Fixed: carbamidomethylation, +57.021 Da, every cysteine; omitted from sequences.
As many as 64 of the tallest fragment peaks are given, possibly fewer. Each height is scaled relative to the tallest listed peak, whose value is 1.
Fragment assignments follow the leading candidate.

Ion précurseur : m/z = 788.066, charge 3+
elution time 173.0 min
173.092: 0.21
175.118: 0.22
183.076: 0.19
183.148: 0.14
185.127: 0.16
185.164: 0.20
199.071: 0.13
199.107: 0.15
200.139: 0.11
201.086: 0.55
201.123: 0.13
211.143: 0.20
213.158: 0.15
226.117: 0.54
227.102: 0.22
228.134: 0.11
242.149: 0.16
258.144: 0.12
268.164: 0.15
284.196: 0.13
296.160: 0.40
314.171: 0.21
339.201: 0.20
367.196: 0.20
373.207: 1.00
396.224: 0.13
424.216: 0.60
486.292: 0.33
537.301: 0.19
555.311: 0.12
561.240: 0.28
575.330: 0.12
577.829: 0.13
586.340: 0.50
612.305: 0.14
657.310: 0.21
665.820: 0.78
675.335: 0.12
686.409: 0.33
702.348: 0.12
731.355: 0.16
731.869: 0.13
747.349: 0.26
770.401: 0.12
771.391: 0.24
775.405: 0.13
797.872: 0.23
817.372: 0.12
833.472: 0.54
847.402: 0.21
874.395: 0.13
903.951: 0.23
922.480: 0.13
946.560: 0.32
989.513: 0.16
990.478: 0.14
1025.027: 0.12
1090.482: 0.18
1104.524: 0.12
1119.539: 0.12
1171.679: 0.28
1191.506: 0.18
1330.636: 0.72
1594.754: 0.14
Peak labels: 575.330 y4, 775.405 y6 +AE, 1119.539 y9 +SQE, 1330.636 y11 +PN, 665.820 y11++, 747.349 y12++ +Y, 1594.754 y13 +T, 797.872 y13++, 847.402 y14++ +V, 903.951 y15++ +L, 201.086 b2 +EA, 314.171 b3 +L, 555.311 b6 +AGL, 657.310 y11-NH3++, 183.076 b2-H2O, 296.160 b3-H2O, 367.196 b4-H2O, 424.216 b5-H2O, 537.301 b6-H2O, 173.092 a2, 242.149 int LAG, 284.196 int GLL
Possible sequences:
  EALAGLLVTYPNSQEAENWKK with an M+1 precursor [highly likely]
Monoisotopic mass: 2360.2012 Da
Bonds covered: 10 of 20
Protein: Microtubule-actin cross-linking factor 1, isoforms 1/2/3/4/5 (MACF1, Q9UPN3)
Protein positions: 4529-4549

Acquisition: Sample origin: Homo sapiens. Conditions of this sample: material: glioblastoma cell line cells. Which fragmentation method? HCD.